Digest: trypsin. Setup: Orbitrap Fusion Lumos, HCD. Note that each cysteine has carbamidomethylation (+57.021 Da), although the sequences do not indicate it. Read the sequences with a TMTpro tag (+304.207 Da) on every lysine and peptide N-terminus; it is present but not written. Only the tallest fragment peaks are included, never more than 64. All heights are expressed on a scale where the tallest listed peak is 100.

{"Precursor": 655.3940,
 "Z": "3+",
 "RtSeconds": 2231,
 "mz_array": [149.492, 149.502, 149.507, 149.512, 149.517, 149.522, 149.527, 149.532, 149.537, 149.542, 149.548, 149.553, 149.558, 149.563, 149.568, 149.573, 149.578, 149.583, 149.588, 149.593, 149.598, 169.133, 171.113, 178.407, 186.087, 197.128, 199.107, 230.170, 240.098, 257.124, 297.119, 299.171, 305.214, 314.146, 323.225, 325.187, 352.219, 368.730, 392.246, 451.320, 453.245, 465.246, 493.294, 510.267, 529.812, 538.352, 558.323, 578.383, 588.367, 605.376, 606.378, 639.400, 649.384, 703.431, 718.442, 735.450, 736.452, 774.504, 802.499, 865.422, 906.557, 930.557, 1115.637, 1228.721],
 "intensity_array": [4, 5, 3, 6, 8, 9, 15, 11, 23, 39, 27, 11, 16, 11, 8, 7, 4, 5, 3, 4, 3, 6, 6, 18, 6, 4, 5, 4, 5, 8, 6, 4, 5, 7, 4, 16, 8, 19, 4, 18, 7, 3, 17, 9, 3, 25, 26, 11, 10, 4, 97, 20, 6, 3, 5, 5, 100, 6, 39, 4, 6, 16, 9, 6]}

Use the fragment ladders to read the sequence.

The precursor ion (m/z 655.3940, charge 3+) has a neutral mass of 1963.160 Da.

Take water plus a proton (19.018) as the start and read the y series from the C-terminus:
y1 451.320: +432.302 = K(+304.21)
y2 538.352: +87.032 = S
y3 639.400: +101.048 = T
y4 736.452: +97.052 = P
y6 906.557: +170.105 = a gap, perhaps A + V, or G + L/I
How far from the last y ion to MH+? 1057.61 = an unread stretch

b ladder, read from the N-terminal end, beginning with a proton (1.007):
b1 392.246: +391.239 = S with the terminal +304.21
b2 493.294: +101.048 = T
b3 606.378: +113.084 = L/I
b4 703.431: +97.053 = P
b5 802.499: +99.068 = V
b6 930.557: +128.058 = Q
b8 1115.637: +185.080 = a gap, perhaps A + N, or G + Q
b9 1228.721: +113.084 = L/I

From b 930.557, y 906.557 and the neutral mass: 128.06 = Q
From b 1115.637, y 906.557 and the neutral mass: 57.02 = G

The sequence assigned to this spectrum is STIPVQQGLPTSK, and its computed mass is 1963.160 Da. Note that the steps do not separate L from I.

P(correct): 0.99
Peaks accounted for: 451.320 = y1, 538.352 = y2, 639.400 = y3, 736.452 = y4, 368.730 = y4^2, 906.557 = y6, 392.246 = b1, 493.294 = b2, 606.378 = b3, 703.431 = b4, 802.499 = b5, 930.557 = b6, 1115.637 = b8, 1228.721 = b9, 718.442 = y4-H2O, 588.367 = b3-H2O, 578.383 = a3, 774.504 = a5, 649.384 = prec-H2O^3, 169.133 = internal PV-CO, 171.113 = internal GL, 186.087 = internal QG, 197.128 = internal PV, 199.107 = internal PT, 257.124 = internal QQ, 299.171 = internal QGL, 314.146 = internal QQG, 325.187 = internal PVQ, 453.245 = internal PVQQ, 510.267 = internal PVQQG, 305.214 = intact tag